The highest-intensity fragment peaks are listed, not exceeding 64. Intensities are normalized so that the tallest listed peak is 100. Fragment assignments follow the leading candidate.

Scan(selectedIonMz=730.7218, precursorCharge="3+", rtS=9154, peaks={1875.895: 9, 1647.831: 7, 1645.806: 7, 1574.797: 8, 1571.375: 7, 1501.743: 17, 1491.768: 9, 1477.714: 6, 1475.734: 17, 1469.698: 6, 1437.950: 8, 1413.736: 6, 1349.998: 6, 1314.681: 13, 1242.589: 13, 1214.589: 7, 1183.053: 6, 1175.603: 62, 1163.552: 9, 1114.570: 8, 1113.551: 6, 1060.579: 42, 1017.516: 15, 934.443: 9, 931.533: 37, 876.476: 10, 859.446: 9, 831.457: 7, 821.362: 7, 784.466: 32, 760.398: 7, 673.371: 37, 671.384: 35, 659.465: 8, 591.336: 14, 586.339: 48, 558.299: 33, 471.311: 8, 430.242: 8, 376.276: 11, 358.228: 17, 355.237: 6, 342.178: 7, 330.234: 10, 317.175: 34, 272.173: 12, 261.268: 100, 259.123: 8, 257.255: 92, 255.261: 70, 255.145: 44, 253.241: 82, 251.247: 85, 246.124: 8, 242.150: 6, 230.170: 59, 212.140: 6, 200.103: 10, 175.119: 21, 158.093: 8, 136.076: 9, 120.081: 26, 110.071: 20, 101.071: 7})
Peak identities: y1 (175.12); y2 (272.17); y4 (430.24); y5 (558.30); y6 (671.38); y7 (784.47); y8 (931.53); y9 (1060.58); y10 (1175.60); b1 (358.23); b2 (471.31); b3 (586.34); b4 (673.37); b5 (859.45); y1-NH3 (158.09); y2-NH3 (255.15); y3-NH3 (342.18); y11-NH3 (1314.68); b7-NH3 (1113.55); b8-NH3 (1242.59); a1 (330.23); a5 (831.46); internal-QA (200.10); internal-IQ (242.15); immonium Q (101.07); immonium F (120.08); tag ion (230.17)
Interpretation: [TMT6plex]-QLDSWRDEFLIQASPR
Conf.: very high
Competing matches: none close
Modified residues: a TMT 6/10/11-plex tag on the N-terminus; Molecular formula: C95[13C]4H153N26[15N]O29; Calculated mass: 2189.1432 Da; Bond coverage: 14 of 15; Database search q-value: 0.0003; Protein's organism: Mytilus galloprovincialis; Precursor neutral mass: 2189.144 Da; Residues whose order the peaks leave open: A13-S14

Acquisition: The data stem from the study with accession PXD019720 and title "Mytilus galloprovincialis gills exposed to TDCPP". Sample origin: Mytilus galloprovincialis. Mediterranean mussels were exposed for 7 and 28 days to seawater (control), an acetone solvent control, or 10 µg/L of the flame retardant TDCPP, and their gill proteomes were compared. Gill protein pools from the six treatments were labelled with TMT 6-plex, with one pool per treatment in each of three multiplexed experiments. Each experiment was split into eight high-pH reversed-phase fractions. Conditions of this sample: run type: fraction series; material: gills; mixed conditions: control, solvent control (acetone) and TDCPP 10 µg/L at 7 and 28 days; extract: high pH reversed-phase peptide fraction; fraction: fraction 5. The protease used was trypsin. MS used: LTQ Orbitrap Elite.